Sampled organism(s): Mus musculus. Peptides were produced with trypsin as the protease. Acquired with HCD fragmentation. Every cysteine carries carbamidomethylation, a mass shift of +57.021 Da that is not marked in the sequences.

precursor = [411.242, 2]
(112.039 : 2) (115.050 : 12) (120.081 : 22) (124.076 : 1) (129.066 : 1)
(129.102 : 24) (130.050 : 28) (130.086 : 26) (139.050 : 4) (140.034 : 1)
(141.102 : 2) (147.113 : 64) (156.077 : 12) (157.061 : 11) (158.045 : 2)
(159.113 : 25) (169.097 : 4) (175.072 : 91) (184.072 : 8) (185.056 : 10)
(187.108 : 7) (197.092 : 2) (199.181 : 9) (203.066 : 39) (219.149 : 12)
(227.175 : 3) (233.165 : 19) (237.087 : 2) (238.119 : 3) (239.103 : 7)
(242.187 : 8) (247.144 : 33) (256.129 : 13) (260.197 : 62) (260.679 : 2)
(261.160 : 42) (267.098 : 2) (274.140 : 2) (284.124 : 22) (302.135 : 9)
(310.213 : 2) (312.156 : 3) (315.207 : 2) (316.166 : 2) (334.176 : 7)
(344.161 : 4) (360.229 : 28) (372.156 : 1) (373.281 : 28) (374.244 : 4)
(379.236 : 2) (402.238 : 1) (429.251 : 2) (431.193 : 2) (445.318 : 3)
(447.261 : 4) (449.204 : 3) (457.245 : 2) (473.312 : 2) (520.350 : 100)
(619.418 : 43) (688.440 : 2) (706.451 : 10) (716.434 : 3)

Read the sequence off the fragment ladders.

With m/z 411.242 and charge 2+, the precursor has a neutral mass of 820.469 Da.

y ladder from the C-terminus, baseline water + proton = 19.018:
y1 147.113: +128.095 = K
y2 260.197: +113.084 = L/I
y3 373.281: +113.084 = L/I
y4 520.350: +147.069 = F
y5 619.418: +99.068 = V
y6 706.451: +87.033 = S
Last y ion to MH+: 115.03 = D

b-ion ladder, read starting at the N-terminus, from a single proton (1.007):
b2 203.066: +202.059 = a gap that fits A + M, or D + S (order open)
b3 302.135: +99.069 = V
b4 449.204: +147.069 = F
Going from the last b ion to the whole peptide (MH+ minus water): 354.26 = a gap that this step does not resolve

The peptide in the match is DSVFLIK, at 820.469 Da by calculation. These steps cannot tell L from I.

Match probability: 99%
Fragment ions: 520.350 (y4); 175.072 (a2); 147.113 (y1); 260.197 (y2); 619.418 (y5); 261.160 (int FL); 203.066 (b2); 247.144 (int VF); 360.229 (int VFL); 373.281 (y3); 130.086 (y1-17); 159.113 (int SV-28); 129.102 (y1-18); 284.124 (b3-18); 120.081 (F immonium); 233.165 (int FL-28); 219.149 (int VF-28); 706.451 (y6); 185.056 (b2-18); 199.181 (int LI-28); 302.135 (b3); 242.187 (y2-18); 334.176 (int SVF); 187.108 (int SV); 374.244 (int FLI); 447.261 (int SVFL); 169.097 (int SV-18); 227.175 (int LI); 449.204 (b4); 316.166 (int SVF-18); 688.440 (y6-18); 260.679 (y4(2+)); 473.312 (int VFLI); 274.140 (a3); 310.213 (y5(2+)); 431.193 (b4-18); 402.238 (prec-18(2+))